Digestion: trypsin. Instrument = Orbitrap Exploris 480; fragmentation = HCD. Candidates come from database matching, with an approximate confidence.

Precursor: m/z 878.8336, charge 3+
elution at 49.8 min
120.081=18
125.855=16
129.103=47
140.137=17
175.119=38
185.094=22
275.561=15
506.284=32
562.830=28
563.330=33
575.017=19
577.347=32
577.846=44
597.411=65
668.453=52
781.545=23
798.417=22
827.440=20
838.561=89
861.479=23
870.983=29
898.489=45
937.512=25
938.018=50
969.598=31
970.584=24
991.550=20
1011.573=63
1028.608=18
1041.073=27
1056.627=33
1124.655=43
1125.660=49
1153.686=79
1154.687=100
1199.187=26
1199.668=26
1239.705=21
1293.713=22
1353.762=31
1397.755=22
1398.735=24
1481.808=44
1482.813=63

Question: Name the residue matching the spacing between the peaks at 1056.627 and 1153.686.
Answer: The residue matching the gap of 97.059 is proline (P), residue mass 97.053.

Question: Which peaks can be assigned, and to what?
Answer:
175.119 → y1+
597.411 → y5+
668.453 → y6+
781.545 → y7+
838.561 → y8+
969.598 → y9+
1056.627 → y10+
1153.686 → y11+
577.347 → y11++
1397.755 → y13+
898.489 → b8+
1011.573 → b9+
506.284 → b9++
1124.655 → b10+
562.830 → b10++
1481.808 → b13+
185.094 → int(PS)
563.330 → b10++ isotope
577.846 → y11++ isotope
1125.660 → b10+ isotope
1154.687 → y11+ isotope
1482.813 → b13+ isotope

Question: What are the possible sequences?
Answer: ALMSRPELLLLDEPSMGLAPLLVR
Probability: 99%
Could also be: n/a

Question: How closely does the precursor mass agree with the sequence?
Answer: The error is +5.4 ppm, given a calculated m/z of 878.8289.

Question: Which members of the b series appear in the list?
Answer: b8, b9, b10 and b13.

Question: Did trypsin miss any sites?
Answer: It has none.

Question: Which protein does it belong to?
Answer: ATP-binding cassette domain-containing protein (GFC01_05345, A0A6N7INU1, Desulfofundulus thermobenzoicus), residues 148 to 171 (not unique: other genes encoding it, 1).